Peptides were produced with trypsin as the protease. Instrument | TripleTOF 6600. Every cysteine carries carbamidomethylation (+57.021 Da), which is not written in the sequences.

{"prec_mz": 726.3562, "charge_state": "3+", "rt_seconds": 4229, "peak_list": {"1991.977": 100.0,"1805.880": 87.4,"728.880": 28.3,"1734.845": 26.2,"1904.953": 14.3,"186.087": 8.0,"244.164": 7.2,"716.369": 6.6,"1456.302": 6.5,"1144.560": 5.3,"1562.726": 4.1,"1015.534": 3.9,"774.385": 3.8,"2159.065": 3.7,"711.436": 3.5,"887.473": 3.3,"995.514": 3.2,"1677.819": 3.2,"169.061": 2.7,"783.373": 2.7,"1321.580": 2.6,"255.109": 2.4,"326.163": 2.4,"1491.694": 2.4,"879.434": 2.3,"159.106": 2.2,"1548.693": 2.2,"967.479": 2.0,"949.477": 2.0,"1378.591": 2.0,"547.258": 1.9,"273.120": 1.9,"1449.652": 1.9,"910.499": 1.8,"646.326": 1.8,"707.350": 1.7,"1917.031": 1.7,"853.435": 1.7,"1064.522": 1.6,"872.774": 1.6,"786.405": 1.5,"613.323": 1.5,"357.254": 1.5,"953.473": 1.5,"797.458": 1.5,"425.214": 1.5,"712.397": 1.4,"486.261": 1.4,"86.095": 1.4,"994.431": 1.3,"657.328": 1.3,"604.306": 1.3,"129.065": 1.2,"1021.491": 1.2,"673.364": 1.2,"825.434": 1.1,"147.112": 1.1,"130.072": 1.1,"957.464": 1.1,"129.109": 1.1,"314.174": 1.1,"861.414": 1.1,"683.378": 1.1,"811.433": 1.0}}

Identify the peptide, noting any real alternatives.
GQSVAGLSERNEYNWELPK, 0.99

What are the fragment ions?
147.112 [y1] | 244.164 [y2] | 357.254 [y3] | 786.405 [y6] | 949.477 [y7] | 1677.819 [y13] | 1734.845 [y14] | 1805.880 [y15] | 1904.953 [y16] | 1991.977 [y17] | 707.350 [y18+++] | 186.087 [b2] | 273.120 [b3] | 613.323 [b7] | 169.061 [b2-NH3] | 255.109 [b3-H2O] | 425.214 [b5-H2O] | 967.479 [b10-H2O] | 129.065 [internal AG] | 86.095 [imm(L/I)]